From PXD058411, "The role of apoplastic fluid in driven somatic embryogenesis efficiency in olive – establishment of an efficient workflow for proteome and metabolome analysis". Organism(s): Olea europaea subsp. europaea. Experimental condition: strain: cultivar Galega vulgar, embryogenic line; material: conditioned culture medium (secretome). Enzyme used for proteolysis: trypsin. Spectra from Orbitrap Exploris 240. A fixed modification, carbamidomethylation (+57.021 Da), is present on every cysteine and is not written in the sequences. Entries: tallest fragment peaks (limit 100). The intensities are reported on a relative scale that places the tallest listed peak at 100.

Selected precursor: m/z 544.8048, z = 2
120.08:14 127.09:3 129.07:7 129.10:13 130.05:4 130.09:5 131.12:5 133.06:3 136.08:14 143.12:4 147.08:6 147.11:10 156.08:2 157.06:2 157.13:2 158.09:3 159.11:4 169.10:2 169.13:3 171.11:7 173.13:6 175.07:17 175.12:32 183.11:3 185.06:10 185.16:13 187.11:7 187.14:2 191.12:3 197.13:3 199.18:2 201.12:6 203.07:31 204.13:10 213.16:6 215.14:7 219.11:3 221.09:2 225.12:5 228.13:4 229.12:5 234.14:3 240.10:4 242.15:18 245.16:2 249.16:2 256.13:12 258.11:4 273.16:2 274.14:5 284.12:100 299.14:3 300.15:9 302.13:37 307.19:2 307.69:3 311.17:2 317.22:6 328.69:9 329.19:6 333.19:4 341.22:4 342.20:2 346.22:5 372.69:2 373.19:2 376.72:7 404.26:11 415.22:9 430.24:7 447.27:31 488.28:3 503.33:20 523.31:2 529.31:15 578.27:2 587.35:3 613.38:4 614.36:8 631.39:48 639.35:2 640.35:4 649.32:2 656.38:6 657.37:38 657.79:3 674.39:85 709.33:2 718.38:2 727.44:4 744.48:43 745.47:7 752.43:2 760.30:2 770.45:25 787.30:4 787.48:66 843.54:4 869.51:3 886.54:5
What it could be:
- DSVLQVTK(carb)R: very likely, 90%
Modifications: carbamylation on K8 | Formula: C45H81N15O16 | Calculated monoisotopic mass: 1087.5986 Da | Precursor mass error: -3.2 ppm | Explained intensity: 60% | Cleavages seen: 6 of 8 | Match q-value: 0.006 | Protein: Early nodulin 1 (OLEA9_A119526, A0A8S0V2S5) | Residues: 71-79 | Neutral mass: 1087.595 Da | Residues whose order the peaks leave open: D1-S2, Q5-V6
Explained peaks: {"158.09": "y1-NH3", "159.11": "int. SV-CO", "169.10": "int. SV-H2O", "173.13": "int. VT-CO", "175.07": "a2", "175.12": "y1", "183.11": "int. VT-H2O", "185.06": "b2-H2O", "185.16": "int. VL-CO", "187.11": "int. SV", "201.12": "int. VT", "203.07": "b2", "213.16": "int. VL", "228.13": "int. QV", "242.15": "int. LQ", "274.14": "a3", "284.12": "b3-H2O", "302.13": "b3", "328.69": "y5-H2O²⁺", "329.19": "y2-NH3", "341.22": "int. VLQ", "346.22": "y2", "415.22": "b4", "430.24": "y3-NH3", "447.27": "y3", "529.31": "y4-NH3", "656.38": "y5-H2O", "657.37": "y5-NH3", "674.39": "y5", "770.45": "y6-NH3", "787.48": "y6", "869.51": "y7-NH3", "886.54": "y7"}